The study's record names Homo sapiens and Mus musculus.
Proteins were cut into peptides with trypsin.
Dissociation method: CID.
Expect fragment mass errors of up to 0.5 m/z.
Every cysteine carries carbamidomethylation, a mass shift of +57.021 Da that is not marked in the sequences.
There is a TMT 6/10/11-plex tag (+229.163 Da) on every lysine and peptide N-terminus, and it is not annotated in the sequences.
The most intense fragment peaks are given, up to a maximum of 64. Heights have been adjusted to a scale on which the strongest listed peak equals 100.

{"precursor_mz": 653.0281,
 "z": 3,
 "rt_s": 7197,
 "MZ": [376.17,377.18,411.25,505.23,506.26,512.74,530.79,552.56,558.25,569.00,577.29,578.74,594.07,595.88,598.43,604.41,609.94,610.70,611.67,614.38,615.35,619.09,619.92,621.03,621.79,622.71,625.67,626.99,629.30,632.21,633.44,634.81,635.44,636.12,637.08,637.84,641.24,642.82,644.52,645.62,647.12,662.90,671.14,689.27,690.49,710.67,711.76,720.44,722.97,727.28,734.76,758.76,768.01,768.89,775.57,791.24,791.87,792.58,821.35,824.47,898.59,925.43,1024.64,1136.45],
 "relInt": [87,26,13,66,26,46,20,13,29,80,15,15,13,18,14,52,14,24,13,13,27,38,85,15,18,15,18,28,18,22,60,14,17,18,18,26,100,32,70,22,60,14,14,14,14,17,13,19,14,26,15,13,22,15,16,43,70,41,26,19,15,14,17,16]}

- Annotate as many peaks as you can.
  376.17 y1 | 505.23 y2 | 633.44 y3 | 720.44 y4 | 821.35 y5 | 411.25 y5^2 | 512.74 b7^2 | 569.00 b8^2 | 619.09 b9^2 | 662.90 b10^2 | 727.28 b11^2 | 791.87 b12^2 | 647.12 parent-H2O^3 | 506.26 y2 M+1

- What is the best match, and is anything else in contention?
  FMSSIEVITSQEK
How sure: 0.99

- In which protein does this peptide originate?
  Sodium/calcium exchanger 1 (SLC8A1, P32418, Homo sapiens), residues 99 to 111; number of other genes with the same peptide: 2.

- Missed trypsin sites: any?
  No.